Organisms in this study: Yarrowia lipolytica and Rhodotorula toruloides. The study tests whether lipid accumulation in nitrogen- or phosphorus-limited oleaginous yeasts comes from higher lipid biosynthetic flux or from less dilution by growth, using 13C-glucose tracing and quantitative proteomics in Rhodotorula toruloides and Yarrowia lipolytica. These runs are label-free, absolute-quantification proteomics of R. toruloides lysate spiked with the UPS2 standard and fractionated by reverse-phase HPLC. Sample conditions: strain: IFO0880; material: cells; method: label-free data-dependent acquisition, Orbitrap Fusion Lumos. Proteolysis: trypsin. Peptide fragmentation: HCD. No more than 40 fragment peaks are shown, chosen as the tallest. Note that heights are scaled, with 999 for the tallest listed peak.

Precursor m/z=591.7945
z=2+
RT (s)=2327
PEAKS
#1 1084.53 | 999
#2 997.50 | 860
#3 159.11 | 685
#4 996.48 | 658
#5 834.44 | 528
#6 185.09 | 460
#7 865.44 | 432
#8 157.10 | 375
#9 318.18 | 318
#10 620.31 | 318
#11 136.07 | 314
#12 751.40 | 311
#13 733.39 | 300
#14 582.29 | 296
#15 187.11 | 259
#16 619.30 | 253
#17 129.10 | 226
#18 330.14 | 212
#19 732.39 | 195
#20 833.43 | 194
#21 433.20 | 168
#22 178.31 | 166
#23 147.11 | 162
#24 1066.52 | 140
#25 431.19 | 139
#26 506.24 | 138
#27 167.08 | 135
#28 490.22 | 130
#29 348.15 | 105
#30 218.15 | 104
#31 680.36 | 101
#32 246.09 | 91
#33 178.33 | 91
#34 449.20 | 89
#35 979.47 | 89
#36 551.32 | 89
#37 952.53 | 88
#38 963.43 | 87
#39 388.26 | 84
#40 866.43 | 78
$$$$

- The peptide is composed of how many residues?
  It has 11 residues.

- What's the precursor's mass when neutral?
  1181.574 Da, obtained as 2 × (m/z − 1.00728).

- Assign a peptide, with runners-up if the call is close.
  {"SVMNAEYAVAK": 0.99}

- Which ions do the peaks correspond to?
  m/z 129.10: y1-H2O
m/z 136.07: immonium Y
m/z 147.11: y1
m/z 159.11: a2
m/z 187.11: b2
m/z 218.15: y2
m/z 388.26: y4
m/z 551.32: y5
m/z 680.36: y6
m/z 733.39: y7-H2O
m/z 751.40: y7
m/z 865.44: y8
m/z 979.47: y9-NH3
m/z 996.48: y9

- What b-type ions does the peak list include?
  b2.

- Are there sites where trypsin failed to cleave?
  The peptide contains none.

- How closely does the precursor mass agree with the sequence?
  The theoretical m/z is 591.7948, which gives an error of -0.5 ppm.